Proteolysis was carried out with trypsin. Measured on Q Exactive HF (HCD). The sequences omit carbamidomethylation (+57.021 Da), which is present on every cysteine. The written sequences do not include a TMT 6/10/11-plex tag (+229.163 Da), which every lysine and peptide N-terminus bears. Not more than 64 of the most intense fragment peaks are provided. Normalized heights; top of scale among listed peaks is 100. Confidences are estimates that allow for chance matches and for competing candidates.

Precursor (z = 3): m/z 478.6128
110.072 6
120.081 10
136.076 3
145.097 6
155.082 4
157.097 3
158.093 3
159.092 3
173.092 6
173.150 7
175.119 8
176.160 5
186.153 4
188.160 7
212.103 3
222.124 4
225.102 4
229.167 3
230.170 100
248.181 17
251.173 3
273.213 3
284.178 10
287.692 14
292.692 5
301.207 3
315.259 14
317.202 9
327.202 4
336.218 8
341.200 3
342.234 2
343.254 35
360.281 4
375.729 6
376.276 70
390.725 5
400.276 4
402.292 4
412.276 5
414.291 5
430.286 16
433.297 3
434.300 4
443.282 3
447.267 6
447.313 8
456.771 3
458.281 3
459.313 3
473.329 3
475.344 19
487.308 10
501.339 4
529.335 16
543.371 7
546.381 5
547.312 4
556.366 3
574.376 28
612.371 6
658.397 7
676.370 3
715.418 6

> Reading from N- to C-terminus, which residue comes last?
It is lysine (K).

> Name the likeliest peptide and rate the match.
1. LWM(+15.99)SPPTK (0.99)

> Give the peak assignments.
m/z 376.276: y1
m/z 574.376: y3
m/z 287.692: y3++
m/z 336.218: y4++
m/z 343.254: b1
m/z 529.335: b2
m/z 676.370: b3
m/z 459.313: y2-H2O
m/z 556.366: y3-H2O
m/z 612.371: b3-CH4SO
m/z 315.259: a1
m/z 501.339: a2
m/z 159.092: imm(W)
m/z 230.170: whole tag

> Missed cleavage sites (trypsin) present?
None.

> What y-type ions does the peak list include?
y1, y3 and y4.

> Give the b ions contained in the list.
b1, b2 and b3.

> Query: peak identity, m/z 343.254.
That peak, m/z 343.254, is b1: the first residue (L), charge 1+.